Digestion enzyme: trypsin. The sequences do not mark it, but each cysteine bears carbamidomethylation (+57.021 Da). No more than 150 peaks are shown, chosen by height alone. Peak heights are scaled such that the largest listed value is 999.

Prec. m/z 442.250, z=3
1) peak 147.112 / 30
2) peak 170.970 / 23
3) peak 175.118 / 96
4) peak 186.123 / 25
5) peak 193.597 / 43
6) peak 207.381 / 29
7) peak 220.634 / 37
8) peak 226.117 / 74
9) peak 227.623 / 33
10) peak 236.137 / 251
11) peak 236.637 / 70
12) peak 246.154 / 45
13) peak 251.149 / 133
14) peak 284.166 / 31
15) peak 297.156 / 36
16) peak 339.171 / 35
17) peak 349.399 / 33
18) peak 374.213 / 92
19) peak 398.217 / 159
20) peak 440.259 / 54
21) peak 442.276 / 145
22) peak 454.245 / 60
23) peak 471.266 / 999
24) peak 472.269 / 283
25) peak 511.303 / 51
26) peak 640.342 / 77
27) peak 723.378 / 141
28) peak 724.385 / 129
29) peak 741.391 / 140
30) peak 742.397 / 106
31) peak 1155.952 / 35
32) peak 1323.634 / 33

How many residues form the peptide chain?
11 residues in total.

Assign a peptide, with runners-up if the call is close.
LHFLETIPQAR
Certainty: 99%

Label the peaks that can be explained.
y1+ 175.12; int PQ 226.12; y4-NH3++ 227.62; y4++ 236.14; y4++ isotope 236.64; y2+ 246.15; b2+ 251.15; y5-NH3++ 284.17; int PQA 297.16; y3+ 374.21; b3+ 398.22; y4+ 471.27; y4+ isotope 472.27; b4+ 511.30; b5+ 640.34; b6-H2O+ 723.38; b6-H2O+ isotope 724.39; b6+ 741.39; b6+ isotope 742.40

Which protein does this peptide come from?
Small ribosomal subunit protein uS4m (RPS4, Q31708), residues 114 to 124 (other genes whose proteins hold it: 1).

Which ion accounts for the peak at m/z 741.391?
You are looking at b6+ at m/z 741.391, which corresponds to the first 6 residues (LHFLET), charge 1+.